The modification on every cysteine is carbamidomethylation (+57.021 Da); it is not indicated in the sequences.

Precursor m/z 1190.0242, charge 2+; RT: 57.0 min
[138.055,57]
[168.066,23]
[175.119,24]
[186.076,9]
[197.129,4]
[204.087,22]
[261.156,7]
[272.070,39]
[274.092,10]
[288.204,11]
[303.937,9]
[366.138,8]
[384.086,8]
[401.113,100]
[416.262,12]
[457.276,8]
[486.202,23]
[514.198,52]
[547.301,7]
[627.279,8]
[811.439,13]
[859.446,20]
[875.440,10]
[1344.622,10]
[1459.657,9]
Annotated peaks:
mz,ion
175.119,y1
288.204,y2
416.262,y3
547.301,y4
875.440,y7
272.070,b2
401.113,b3
514.198,b4
627.279,b5
384.086,b3-NH3
486.202,a4
Ranked matches:
1. CQ(-17.03)EILSVDCSTNNP(+15.99)SQMQLR 0.35
2. CQ(-17.03)EILSVDCSTNNPSQM(+15.99)QLR 0.05
Neutral mass: 2378.034 Da

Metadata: The biological source of the sample is Equus caballus. Sample conditions: material: synovial fluid; health: osteochondrosis; extract: ProteoMiner low-abundance protein enrichment, on-bead tryptic digest. Peptides were produced with trypsin as the protease. MS used: Q Exactive.